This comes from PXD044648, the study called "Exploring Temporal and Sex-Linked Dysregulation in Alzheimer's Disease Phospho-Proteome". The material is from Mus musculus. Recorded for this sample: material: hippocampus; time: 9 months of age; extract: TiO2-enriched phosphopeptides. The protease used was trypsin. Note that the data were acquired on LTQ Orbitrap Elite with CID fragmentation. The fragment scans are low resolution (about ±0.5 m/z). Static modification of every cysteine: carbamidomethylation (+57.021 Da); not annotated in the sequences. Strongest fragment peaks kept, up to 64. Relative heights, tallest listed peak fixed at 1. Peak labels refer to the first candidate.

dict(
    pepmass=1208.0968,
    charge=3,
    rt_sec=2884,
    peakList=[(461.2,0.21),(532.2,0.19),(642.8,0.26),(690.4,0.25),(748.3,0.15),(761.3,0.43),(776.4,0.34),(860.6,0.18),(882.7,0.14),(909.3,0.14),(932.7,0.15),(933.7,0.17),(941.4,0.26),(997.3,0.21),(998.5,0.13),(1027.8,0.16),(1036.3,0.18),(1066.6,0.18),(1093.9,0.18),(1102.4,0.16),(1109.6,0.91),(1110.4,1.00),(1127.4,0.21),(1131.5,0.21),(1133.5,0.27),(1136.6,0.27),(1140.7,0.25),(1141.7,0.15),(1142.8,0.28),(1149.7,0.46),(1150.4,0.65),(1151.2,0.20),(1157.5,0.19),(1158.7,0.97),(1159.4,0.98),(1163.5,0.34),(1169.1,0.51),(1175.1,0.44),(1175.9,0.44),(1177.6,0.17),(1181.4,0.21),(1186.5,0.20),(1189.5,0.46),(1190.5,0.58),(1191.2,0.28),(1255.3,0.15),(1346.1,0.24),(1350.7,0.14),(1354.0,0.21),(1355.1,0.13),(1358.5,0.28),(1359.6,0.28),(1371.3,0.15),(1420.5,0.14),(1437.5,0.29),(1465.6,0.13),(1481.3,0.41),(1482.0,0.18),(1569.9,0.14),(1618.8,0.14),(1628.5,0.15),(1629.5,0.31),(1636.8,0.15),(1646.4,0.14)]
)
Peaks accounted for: y_21^2 1190.5, precursor-H3PO4^3 1175.1, y_26^2 1481.3, y_25^2 1437.5, b_22-H3PO4^2 1136.6, y_7 690.4, y_24^2 1354.0, y_11 1181.4, y_18^2 997.3, y_4 461.2, y_5 532.2, b_20^2 1036.3, b_14 1371.3, b_16 1628.5, y_17^2 932.7, y_22^2 1255.3, b_9 748.3
Proposed peptides:
#1 EGGGDSSASS[+79.9663]PTEEEQEQGEMS[+79.9663]ACSDEGTAQEGK at M+1 [0.40]
#2 EGGGDSSASS[+79.9663]PTEEEQEQGEMSACS[+79.9663]DEGTAQEGK at M+1 [0.30]